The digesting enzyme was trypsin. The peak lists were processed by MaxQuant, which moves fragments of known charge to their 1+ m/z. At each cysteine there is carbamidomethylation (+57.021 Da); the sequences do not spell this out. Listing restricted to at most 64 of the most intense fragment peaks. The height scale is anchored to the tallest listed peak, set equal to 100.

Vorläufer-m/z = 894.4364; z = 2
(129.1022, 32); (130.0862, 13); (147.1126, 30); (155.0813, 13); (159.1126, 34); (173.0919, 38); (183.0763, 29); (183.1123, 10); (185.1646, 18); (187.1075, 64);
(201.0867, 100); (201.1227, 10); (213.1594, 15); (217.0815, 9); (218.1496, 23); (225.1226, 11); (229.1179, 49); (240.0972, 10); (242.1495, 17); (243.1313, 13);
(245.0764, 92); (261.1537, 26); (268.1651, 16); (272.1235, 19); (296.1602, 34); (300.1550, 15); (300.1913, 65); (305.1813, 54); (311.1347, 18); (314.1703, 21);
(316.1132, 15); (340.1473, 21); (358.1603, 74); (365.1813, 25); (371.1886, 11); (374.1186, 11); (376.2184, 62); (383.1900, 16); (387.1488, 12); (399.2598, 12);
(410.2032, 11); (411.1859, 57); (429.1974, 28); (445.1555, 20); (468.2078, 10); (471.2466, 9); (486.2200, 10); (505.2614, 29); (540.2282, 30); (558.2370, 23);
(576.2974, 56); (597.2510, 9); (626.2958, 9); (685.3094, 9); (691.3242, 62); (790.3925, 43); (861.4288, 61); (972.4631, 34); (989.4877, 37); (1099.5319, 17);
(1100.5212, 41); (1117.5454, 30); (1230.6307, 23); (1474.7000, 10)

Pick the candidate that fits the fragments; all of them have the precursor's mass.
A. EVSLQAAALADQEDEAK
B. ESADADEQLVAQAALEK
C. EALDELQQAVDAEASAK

The peptide is EALDELQQAVDAEASAK (C). Ion types: b and y; matched: 3 for A, 2 for B and 17 for C.

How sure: firm, 99%
Identified fragments: 147.1126: y1+, 218.1496: y2+, 305.1813: y3+, 376.2184: y4+, 505.2614: y5+, 576.2974: y6+, 691.3242: y7+, 790.3925: y8+, 861.4288: y9+, 989.4877: y10+, 1117.5454: y11+, 1230.6307: y12+, 1474.7000: y14+, 201.0867: b2+, 314.1703: b3+, 429.1974: b4+, 558.2370: b5+, 129.1022: y1-H2O+, 130.0862: y1-NH3+, 201.1227: y2-NH3+, 972.4631: y10-NH3+, 1099.5319: y11-H2O+, 1100.5212: y11-NH3+, 183.0763: b2-H2O+, 296.1602: b3-H2O+, 411.1859: b4-H2O+, 540.2282: b5-H2O+, 173.0919: a2+, 217.0815: internal DE-CO, 225.1226: internal EL-H2O, 229.1179: internal LD, 242.1495: internal LQ, 243.1313: internal EL, 245.0764: internal DE, 272.1235: internal AEA, 300.1550: internal ALD, 316.1132: internal DAE, 340.1473: internal LDE-H2O, 358.1603: internal LDE, 371.1886: internal ELQ, 387.1488: internal DAEA, 471.2466: internal LDEL, 486.2200: internal DELQ